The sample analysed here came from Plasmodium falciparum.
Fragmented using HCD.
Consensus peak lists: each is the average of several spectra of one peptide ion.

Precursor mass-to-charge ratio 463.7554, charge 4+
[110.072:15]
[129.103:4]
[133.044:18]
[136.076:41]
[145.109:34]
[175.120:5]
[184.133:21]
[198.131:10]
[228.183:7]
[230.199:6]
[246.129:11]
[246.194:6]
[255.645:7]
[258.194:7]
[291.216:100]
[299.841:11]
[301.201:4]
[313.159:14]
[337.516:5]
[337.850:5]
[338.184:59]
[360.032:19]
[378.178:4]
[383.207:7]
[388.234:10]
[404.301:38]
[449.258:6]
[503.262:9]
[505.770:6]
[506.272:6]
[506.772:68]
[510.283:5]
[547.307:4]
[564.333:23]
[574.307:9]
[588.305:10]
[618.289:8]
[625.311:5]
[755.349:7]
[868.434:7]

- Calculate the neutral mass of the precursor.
  1850.992 Da, from (m/z − 1.00728) × 4.

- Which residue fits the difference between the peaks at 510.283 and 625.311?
  The gap equals 115.028 and corresponds to aspartate (D), which has a residue mass of 115.027.

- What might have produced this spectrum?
    [+144.1021]-LHDDK[+144.1021]DYIC[+57.0215]LK[+144.1021]: 99%

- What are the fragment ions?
  Imm-H 110.07, Imm-C(cam) 133.04, Imm-Y 136.08, intact tag 145.11, b2^2+ 198.13, a1 230.20, b3^2+ 255.65, b1 258.19, y1 291.22, b5^3+ 299.84, b4^2+ 313.16, b6^3+ 338.18, internal DK[+144.1021] 388.23, y2 404.30, b5^2+ 449.26, internal DDK[+144.1021] 503.26, b6^2+ 506.77, b3 510.28, y3-NH3 547.31, y3 564.33, b7^2+ 588.31, internal DDK[+144.1021]D 618.29, b4 625.31

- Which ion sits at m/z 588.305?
  The ion at m/z 588.305 is b7^2+, corresponding to the first 7 residues (LHDDKDY), charge 2+.

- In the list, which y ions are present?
  y1, y2 and y3.

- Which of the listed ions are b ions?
  b1, b2, b3, b4, b5, b6 and b7.